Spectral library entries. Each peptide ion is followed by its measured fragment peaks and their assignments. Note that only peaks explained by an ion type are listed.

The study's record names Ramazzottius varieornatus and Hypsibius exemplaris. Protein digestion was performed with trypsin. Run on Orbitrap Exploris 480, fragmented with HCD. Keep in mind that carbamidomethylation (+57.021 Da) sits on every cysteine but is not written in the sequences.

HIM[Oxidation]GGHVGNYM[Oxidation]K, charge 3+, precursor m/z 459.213
864.412 <6> "y7"; 727.345 <20> "y6"; 663.345 <37> "y6-CH4SO"; 649.288 <37> "b6"; 628.275 <53> "y5"; 621.297 <11> "a6"; 585.289 <21> "b6-CH4SO"; 571.252 <12> "y4"; 564.278 <57> "y5-CH4SO"; 563.247 <12> "y10++";
541.745 <28> "b10++"; 531.245 <32> "y10-CH4SO++"; 512.230 <25> "b5"; 457.211 <9> "y3"; 448.232 <21> "b5-CH4SO"; 437.882 <56> "p-CH4SO+++"; 403.192 <6> "b8++"; 399.142 <6> "int M[Oxidation]GGH"; 393.215 <9> "y3-CH4SO"; 374.682 <13> "b7++";
325.148 <66> "b6++"; 294.149 <21> "y2"; 251.150 <53> "b2"; 230.150 <17> "y2-CH4SO"; 223.155 <100> "a2"; 147.113 <30> "y1"
Match confidence: high, 99%

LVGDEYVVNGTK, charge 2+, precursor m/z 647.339
1180.603 <10> "y11"; 1081.518 <99> "y10"; 1064.506 <6> "y10-NH3"; 1063.515 <5> "y10-H2O"; 1024.499 <9> "y9"; 909.468 <12> "y8"; 780.427 <15> "y7"; 617.366 <18> "y6"; 518.296 <22> "y5"; 501.267 <5> "y5-NH3";
465.163 <4> "int GDEY"; 419.224 <19> "y4"; 213.160 <25> "b2"; 185.165 <100> "a2"; 147.114 <7> "y1"; 136.076 <5> "Y immonium"
Match confidence: high, 99%

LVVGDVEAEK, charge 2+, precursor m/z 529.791
846.420 <23> "y8"; 747.352 <16> "y7"; 690.327 <3> "y6"; 575.305 <6> "y5"; 476.234 <6> "y4"; 458.226 <2> "y4-H2O"; 401.165 <3> "int GDVE"; 371.189 <1> "int VVGD"; 347.192 <12> "y3"; 300.155 <2> "int VEA";
276.155 <4> "y2"; 272.124 <7> "int VGD"; 258.145 <3> "y2-H2O"; 229.118 <2> "int VE"; 215.104 <1> "int DV"; 213.160 <44> "b2"; 201.087 <1> "int EA"; 199.144 <2> "int VV"; 187.108 <1> "int DV-CO"; 185.165 <100> "a2";
171.149 <4> "int VV-CO"; 157.097 <2> "int VG"; 147.113 <6> "y1"; 130.086 <2> "y1-NH3"; 129.102 <4> "y1-H2O"
Match confidence: high, 99%

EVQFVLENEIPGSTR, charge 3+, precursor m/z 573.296
1088.538 <4> "b9"; 1070.532 <3> "b9-H2O"; 873.450 <3> "y8"; 845.436 <3> "b7"; 759.403 <2> "y7"; 716.395 <3> "b6"; 630.354 <6> "y6"; 603.313 <8> "b5"; 586.296 <3> "b5-NH3"; 585.300 <7> "b5-H2O";
517.273 <100> "y5"; 504.245 <7> "b4"; 500.246 <7> "y5-NH3"; 486.231 <11> "b4-H2O"; 420.221 <12> "y4"; 375.203 <3> "int VQF"; 373.136 <3> "int ENE"; 357.177 <8> "b3"; 339.167 <12> "b3-H2O"; 276.135 <3> "int QF";
259.140 <25> "y5++"; 244.093 <6> "int EN"; 243.135 <4> "int LE"; 226.082 <6> "int EN-H2O"; 211.108 <4> "b2-H2O"; 201.124 <6> "a2"; 175.119 <5> "y1"
Match confidence: high, 99%